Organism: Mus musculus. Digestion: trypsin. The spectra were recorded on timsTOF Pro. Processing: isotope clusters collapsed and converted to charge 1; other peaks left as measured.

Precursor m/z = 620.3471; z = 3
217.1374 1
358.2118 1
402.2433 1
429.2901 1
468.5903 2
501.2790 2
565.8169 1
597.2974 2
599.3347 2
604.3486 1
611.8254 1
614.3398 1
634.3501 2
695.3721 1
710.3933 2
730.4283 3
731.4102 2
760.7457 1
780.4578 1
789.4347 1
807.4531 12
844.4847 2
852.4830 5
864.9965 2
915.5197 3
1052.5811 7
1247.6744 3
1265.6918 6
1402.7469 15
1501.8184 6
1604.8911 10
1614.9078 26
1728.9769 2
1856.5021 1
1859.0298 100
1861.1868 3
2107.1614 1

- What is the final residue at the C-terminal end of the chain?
  H, that is, histidine.

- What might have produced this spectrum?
  MILVHHLAHPWGLVVH (very high)

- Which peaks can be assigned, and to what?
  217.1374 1 a2
358.2118 1 b3
402.2433 1 ?
429.2901 1 ?
468.5903 2 ?
501.2790 2 y13^3+
565.8169 1 ?
597.2974 2 ?
599.3347 2 ?
604.3486 1 ?
611.8254 1 ?
614.3398 1 precursor-18^3+
634.3501 2 ?
695.3721 1 ?
710.3933 2 y6
730.4283 3 ?
731.4102 2 b6
760.7457 1 ?
780.4578 1 ?
789.4347 1 ?
807.4531 12 y7
844.4847 2 b7
852.4830 5 b15^2+
864.9965 2 ?
915.5197 3 b8
1052.5811 7 b9
1247.6744 3 ?
1265.6918 6 y11
1402.7469 15 y12
1501.8184 6 y13
1604.8911 10 b14
1614.9078 26 y14
1728.9769 2 ?
1856.5021 1 ?
1859.0298 100 precursor
1861.1868 3 ?
2107.1614 1 ?